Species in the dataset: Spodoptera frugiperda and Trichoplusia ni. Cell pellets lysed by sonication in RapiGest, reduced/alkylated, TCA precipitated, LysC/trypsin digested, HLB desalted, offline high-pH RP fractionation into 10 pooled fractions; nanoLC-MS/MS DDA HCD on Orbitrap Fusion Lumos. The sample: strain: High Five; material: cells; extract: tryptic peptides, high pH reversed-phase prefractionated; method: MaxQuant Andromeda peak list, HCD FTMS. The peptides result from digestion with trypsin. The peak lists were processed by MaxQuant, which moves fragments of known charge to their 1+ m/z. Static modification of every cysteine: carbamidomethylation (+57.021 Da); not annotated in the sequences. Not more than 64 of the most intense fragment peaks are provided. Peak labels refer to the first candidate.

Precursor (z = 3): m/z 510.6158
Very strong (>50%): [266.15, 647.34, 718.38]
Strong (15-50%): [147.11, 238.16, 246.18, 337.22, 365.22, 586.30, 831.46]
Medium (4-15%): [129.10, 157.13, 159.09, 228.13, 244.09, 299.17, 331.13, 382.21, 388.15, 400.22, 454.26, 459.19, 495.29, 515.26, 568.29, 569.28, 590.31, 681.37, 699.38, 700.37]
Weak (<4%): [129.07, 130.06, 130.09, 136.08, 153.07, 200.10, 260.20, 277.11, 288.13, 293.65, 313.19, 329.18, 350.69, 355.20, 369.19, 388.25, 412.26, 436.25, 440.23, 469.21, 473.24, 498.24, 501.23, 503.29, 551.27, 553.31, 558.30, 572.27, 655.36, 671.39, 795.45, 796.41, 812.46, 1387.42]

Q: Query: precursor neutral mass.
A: (m/z − 1.00728) × 3 = 1528.826 Da.

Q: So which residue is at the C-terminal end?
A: Lysine (K).

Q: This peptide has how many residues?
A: Its length is 14 residues.

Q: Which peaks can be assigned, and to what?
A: 129.07: int. AG, 129.10: y1-H2O, 130.09: y1-NH3, 147.11: y1, 159.09: Imm-W, 200.10: int. QA, 228.13: int. VQ, 244.09: int. DQ, 260.20: y2, 288.13: b2, 299.17: int. VQA, 313.19: int. QAL, 329.18: int. TVQ, 331.13: int. SDQ, 350.69: y7-H2O 2+, 369.19: b3-H2O, 388.15: int. GSDQ, 388.25: y3, 400.22: int. TVQA, 412.26: int. VQAL, 498.24: b4-NH3, 503.29: y4, 515.26: b4, 558.30: a5, 568.29: b5-H2O, 569.28: b5-NH3, 586.30: b5, 590.31: y5, 647.34: y6, 671.39: a6, 681.37: b6-H2O, 699.38: b6, 700.37: y7-H2O, 718.38: y7, 795.45: b7-NH3, 812.46: b7, 831.46: y8

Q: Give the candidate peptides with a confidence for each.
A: {"WTVQALLAGSDQIK": "99%"}

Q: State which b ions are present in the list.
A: b2, b4, b5, b6 and b7.

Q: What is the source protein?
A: Eukaryotic translation initiation factor 3 subunit D (LOC118264749, A0A2H1VFC7, Spodoptera frugiperda), residues 432 to 445; number of other genes with the same peptide: 1.

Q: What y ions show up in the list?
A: y1, y2, y3, y4, y5, y6, y7 and y8.

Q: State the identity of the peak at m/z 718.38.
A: Ion: y7. m/z: 718.38. Corresponds to the last 7 residues (AGSDQIK), charge 1+.